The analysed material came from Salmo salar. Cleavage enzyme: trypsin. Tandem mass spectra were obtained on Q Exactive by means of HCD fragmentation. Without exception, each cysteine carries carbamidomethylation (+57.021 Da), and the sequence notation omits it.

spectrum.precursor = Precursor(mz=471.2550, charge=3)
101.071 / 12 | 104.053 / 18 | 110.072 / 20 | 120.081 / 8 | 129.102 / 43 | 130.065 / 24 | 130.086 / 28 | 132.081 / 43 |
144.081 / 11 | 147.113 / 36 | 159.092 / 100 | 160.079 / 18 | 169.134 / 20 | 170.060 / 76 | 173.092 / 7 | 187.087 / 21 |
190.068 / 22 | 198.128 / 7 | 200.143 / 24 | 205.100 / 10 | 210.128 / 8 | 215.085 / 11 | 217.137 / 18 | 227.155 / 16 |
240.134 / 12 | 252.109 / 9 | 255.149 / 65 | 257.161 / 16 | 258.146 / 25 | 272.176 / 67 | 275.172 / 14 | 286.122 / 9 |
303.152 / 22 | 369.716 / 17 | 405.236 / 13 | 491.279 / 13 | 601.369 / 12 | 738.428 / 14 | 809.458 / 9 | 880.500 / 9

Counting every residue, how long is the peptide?
It has 12 residues.

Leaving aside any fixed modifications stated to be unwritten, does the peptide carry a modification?
No.

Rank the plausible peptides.
WIMTAAHNLVQK (prob. 0.99)

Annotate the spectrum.
101.071 (Q immonium); 104.053 (M immonium); 110.072 (H immonium); 129.102 (y1-H2O); 130.086 (y1-NH3); 147.113 (y1); 159.092 (W immonium); 173.092 (int TA); 252.109 (int HN); 257.161 (y2-H2O); 258.146 (y2-NH3); 272.176 (a2); 275.172 (y2); 369.716 (y6++); 405.236 (y7++); 491.279 (y9++); 601.369 (y5); 738.428 (y6); 809.458 (y7); 880.500 (y8)

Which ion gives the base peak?
The ion observed at m/z 159.092 is W immonium. It represents the immonium ion of tryptophan.

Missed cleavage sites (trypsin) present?
No missed sites.

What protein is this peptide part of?
complement subcomponent C1r (c1r, A0ABM3DC40), residues 490 to 501.